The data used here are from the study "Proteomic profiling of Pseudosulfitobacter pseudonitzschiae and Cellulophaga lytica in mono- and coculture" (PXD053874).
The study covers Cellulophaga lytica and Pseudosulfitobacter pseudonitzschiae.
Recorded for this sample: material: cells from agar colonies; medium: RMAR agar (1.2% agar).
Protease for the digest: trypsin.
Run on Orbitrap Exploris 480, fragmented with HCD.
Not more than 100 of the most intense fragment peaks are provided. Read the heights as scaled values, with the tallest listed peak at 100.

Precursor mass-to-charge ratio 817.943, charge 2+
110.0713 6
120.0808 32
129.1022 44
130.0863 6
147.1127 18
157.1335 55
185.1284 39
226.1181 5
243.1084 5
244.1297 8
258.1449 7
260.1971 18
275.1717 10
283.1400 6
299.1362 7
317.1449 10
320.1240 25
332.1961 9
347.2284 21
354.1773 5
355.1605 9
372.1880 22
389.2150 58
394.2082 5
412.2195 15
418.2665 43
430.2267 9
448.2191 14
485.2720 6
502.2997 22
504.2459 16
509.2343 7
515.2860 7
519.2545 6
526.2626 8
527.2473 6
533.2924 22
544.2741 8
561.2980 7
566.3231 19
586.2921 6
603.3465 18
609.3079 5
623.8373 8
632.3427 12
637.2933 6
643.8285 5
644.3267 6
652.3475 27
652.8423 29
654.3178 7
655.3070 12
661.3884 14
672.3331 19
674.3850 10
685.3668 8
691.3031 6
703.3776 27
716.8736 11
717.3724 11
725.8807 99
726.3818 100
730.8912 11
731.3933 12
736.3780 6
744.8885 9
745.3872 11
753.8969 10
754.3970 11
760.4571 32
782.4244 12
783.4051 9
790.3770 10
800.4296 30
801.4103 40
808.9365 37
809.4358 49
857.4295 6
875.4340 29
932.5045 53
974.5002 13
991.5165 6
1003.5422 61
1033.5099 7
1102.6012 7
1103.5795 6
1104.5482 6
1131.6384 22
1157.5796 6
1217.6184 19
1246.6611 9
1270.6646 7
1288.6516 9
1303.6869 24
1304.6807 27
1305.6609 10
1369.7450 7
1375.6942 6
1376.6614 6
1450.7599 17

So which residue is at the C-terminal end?
Residue: lysine (K).

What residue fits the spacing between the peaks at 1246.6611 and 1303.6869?
Gap 57.0258: glycine (G), residue mass 57.0215.

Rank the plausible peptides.
#1 AIFGDKAGDVKDASLK, almost certain, 99%

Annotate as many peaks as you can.
immonium F = 120.0808, y1-H2O = 129.1022, y1-NH3 = 130.0863, y1 = 147.1127, a2 = 157.1335, b2 = 185.1284, internal-DK = 244.1297, y2 = 260.1971, internal-FGD = 320.1240, b3 = 332.1961, y3 = 347.2284, b8-NH3++ = 372.1880, b4 = 389.2150, y4 = 418.2665, internal-FGDK = 448.2191, b5 = 504.2459, y5-H2O = 515.2860, y5 = 533.2924, y11++ = 566.3231, b12++ = 609.3079, y12++ = 623.8373, b6 = 632.3427, y13-NH3++ = 643.8285, y13-NH3++ iso1 = 644.3267, y13++ = 652.3475, y6 = 661.3884, b7-H2O = 685.3668, b7 = 703.3776, y14-H2O++ = 716.8736, y14-NH3++ = 717.3724, y14++ = 725.8807, y14++ iso1 = 726.3818, b15-NH3++ = 736.3780, b15++ = 744.8885, b15++ iso1 = 745.3872, y7 = 760.4571, y15++ = 782.4244, precursor-H2O++ = 808.9365, precursor-NH3++ = 809.4358, b9 = 875.4340, y9 = 932.5045, b10 = 974.5002, y10 = 1003.5422, y11 = 1131.6384, b12 = 1217.6184, y12 = 1246.6611, b13 = 1288.6516, y13 = 1303.6869, y13 iso1 = 1304.6807, b14 = 1375.6942, y14 = 1450.7599